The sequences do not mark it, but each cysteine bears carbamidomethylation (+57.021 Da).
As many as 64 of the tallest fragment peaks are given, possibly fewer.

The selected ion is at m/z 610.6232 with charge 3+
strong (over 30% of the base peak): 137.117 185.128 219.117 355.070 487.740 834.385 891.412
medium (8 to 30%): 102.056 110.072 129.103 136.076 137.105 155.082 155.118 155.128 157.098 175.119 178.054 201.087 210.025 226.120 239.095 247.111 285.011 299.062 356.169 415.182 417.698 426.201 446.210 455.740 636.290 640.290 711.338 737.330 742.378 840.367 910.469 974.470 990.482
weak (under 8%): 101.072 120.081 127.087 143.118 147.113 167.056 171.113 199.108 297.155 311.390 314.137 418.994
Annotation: 185.128 -> y1, 636.290 -> y5, 737.330 -> y6, 834.385 -> y7, 417.698 -> y7 2+, 891.412 -> y8, 446.210 -> y8 2+, 990.482 -> y9, 314.137 -> b3, 415.182 -> b4, 640.290 -> b6, 711.338 -> b7, 840.367 -> b8, 157.098 -> a2, 297.155 -> internal PQA, 426.201 -> internal PQAE, 101.072 -> imm(Q), 102.056 -> imm(E), 110.072 -> imm(H)
Peptide call: PSETPQAEVGPTGCPHR(+10.01) (99%)
Monoisotopic mass: 1828.8402 Da | Mass error: +4.2 ppm | Backbone bonds with an ion: 10 of 16 | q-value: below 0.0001 | Protein match: Cystathionine beta-synthase (CBS, P35520) | Position in protein: 2-18

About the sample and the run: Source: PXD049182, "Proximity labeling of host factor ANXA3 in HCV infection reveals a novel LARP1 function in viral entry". Conditions of this sample: organism: Homo sapiens; hepatitis C virus; strain: Huh7.5; material: cell lysate streptavidin pull-down; extract: biotinylated proteins, streptavidin enrichment, in-gel trypsin digest. Proteins were subjected to digestion with trypsin. Instrument used: Q Exactive. Fragmentation used: HCD.